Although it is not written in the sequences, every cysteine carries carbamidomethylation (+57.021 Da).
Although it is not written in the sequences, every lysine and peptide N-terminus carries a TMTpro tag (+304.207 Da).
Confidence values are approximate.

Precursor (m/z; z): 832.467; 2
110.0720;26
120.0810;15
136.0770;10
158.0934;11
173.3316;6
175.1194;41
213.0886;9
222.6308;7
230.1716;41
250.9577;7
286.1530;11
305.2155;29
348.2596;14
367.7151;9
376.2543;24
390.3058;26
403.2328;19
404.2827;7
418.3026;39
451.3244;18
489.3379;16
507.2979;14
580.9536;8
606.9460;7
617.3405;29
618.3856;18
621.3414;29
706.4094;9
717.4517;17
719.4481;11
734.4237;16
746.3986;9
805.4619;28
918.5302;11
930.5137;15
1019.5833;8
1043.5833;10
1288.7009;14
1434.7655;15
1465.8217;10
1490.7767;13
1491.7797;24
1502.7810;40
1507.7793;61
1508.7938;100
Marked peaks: 158.0934 = y1-NH3, 175.1194 = y1, 286.1530 = y2-NH3, 305.2155 = whole tag, 348.2596 = a1, 376.2543 = b1, 507.2979 = b2, 617.3405 = y6, 621.3414 = b3, 734.4237 = b4, 746.3986 = y7, 805.4619 = b5, 918.5302 = b6, 930.5137 = y9, 1043.5833 = y10, 1288.7009 = y12
Peptide candidates:
#1 AMNLALETAAAQR - almost certain, 99%
Mods: only the fixed ones
Formula: C64[13C]7H123N19[15N]2O22S
Theoretical neutral mass: 1662.9048 Da
Bond coverage: 8 of 12
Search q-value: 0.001
From protein: Disks large-associated protein 2 (Dlgap2, Q8BJ42)
Residues: 676-688

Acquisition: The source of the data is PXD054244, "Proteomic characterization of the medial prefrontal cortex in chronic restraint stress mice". The sample originates from Mus musculus. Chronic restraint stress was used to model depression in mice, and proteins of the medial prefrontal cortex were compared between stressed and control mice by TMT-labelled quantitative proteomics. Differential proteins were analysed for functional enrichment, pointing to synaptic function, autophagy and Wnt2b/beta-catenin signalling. Conditions of this sample: material: medial prefrontal cortex. Proteolysis was carried out with trypsin. The experiment used Orbitrap Fusion Lumos as its mass spectrometer.